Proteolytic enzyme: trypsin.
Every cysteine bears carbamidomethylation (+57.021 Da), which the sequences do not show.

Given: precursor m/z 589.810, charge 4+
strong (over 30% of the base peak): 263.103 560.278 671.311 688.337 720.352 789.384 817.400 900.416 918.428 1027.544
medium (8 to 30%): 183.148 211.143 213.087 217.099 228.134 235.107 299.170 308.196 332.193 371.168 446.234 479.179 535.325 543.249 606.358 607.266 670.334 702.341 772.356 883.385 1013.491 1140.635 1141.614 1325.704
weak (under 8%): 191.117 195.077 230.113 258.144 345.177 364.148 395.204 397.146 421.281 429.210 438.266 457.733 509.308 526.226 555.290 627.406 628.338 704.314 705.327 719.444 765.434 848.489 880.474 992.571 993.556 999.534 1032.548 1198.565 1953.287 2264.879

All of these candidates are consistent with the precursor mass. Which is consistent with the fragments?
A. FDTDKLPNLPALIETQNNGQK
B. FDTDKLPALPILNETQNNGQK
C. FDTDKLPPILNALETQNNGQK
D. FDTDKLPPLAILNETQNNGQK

C fits best. The b and y ions that match come to 14 for A, 13 for B, 17 for C and 15 for D.

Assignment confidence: 0.99
Explained peaks: 789.38 -> y7, 918.43 -> y8, 560.28 -> y5, 1027.54 -> b9, 720.35 -> b6, 900.42 -> y8-H2O, 671.31 -> y6-NH3, 263.10 -> b2, 688.34 -> y6, 817.40 -> b7, 606.36 -> int(PPILNA), 299.17 -> int(LNA), 1325.70 -> b12, 228.13 -> int(LN), 235.11 -> a2, 446.23 -> y4, 702.34 -> b6-H2O, 1140.64 -> b10, 535.33 -> int(PPILN), 543.25 -> y5-NH3, 772.36 -> y7-NH3, 332.19 -> y3, 308.20 -> int(LPP), 1013.49 -> y9-H2O, 183.15 -> int(LP-CO), 211.14 -> int(LP), 607.27 -> b5, 479.18 -> b4, 230.11 -> int(TQ), 457.73 -> b8^2, 258.14 -> y2-NH3, 1198.57 -> y11-H2O, 421.28 -> int(LPPI), 364.15 -> b3, 345.18 -> int(TDK), 509.31 -> int(PILNA), 395.20 -> y7^2, 429.21 -> y4-NH3